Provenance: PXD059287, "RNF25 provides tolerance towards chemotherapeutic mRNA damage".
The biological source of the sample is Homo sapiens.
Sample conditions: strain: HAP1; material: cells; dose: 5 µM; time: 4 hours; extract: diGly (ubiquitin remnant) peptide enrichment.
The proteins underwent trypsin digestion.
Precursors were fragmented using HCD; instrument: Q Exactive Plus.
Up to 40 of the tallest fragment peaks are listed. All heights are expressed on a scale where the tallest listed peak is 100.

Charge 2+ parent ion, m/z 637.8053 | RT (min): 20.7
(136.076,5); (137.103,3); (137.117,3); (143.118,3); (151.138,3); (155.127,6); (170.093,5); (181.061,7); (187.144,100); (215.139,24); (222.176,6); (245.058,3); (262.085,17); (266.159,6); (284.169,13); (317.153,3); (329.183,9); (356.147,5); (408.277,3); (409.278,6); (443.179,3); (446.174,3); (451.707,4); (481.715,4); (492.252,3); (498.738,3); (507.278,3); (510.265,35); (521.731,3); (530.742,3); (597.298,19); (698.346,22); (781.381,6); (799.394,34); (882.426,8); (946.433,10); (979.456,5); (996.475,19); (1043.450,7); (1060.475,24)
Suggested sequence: TLNM(ox)TTSPEEK(+8)
ID confidence: 99%
Formula: C45[13C]6H87N11[15N]2O22S
Theoretical neutral mass: 1273.5951 Da
Explained intensity: 86%
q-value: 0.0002
From protein: GMP synthase [glutamine-hydrolyzing] (GMPS, P49915)
Observed mass: 1273.596 Da
Residues whose order the peaks leave open: T1-L2, P8-E9
Annotation:
137.117 → y1-H2O
155.127 → y1
187.144 → a2
215.139 → b2
262.085 → internal NM(ox)
266.159 → y2-H2O
284.169 → y2
329.183 → b3
356.147 → internal PEE
443.179 → internal SPEE
492.252 → y4-H2O
498.738 → y9-CH4SO 2+
510.265 → y4
521.731 → y9-H2O 2+
530.742 → y9 2+
597.298 → y5
698.346 → y6
781.381 → y7-H2O
799.394 → y7
882.426 → y8-CH4SO
946.433 → y8
996.475 → y9-CH4SO
1043.450 → y9-NH3
1060.475 → y9